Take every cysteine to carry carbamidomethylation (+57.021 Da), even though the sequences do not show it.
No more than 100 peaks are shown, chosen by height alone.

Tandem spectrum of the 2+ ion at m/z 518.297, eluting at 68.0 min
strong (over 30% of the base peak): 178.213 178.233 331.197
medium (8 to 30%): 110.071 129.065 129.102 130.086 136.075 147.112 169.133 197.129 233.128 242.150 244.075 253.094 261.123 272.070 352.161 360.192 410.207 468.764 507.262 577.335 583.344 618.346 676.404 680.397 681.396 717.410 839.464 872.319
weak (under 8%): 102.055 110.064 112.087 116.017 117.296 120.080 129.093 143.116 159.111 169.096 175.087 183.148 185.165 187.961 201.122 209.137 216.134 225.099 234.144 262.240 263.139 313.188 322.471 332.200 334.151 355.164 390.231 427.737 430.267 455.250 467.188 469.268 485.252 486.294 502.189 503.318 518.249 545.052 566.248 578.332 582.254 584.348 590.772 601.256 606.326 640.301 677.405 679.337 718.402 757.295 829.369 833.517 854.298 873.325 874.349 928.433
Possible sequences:
  VPYVFVPSK (prob. 99%)
Modifications: none; Theoretical neutral mass: 1034.5801 Da; Share of listed intensity explained: 33%; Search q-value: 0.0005; Precursor neutral mass: 1034.579 Da; Specificity: one end was not made by the enzyme; Order taken from the database: none
Explained peaks: y(1) = 147.112, y(2) = 234.144, y(3) = 331.197, y(4) = 430.267, y(5) = 577.335, y(6) = 676.404, y(7) = 839.464, y(8)^2 = 468.764, b(2) = 197.129, b(3) = 360.192, b(5) = 606.326, y(1)-H2O = 129.102, y(1)-NH3 = 130.086, y(2)-H2O = 216.134, y(3)-H2O = 313.188, a(2) = 169.133, a(5) = 578.332, internal YVF = 410.207, internal PYVF = 507.262, F immonium = 120.080, Y immonium = 136.075, y(3) M+1 = 332.200, y(8)^2 M+1 = 469.268, y(6) M+1 = 677.405

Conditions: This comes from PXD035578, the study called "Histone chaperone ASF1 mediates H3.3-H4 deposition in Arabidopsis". The biological source of the sample is Arabidopsis thaliana. Co-immunoprecipitation of epitope-tagged ASF1 from young inflorescences; urea digestion with Lys-C and trypsin; C18 desalting; 140 min nano-LC gradient on an in-house ReproSil C18 column; Orbitrap Fusion/Lumos MS/MS. Sample details: strain: Col-0; method: IP-MS, 140 min gradient, Orbitrap. The peptides result from digestion with trypsin. Fragmentation mode: HCD.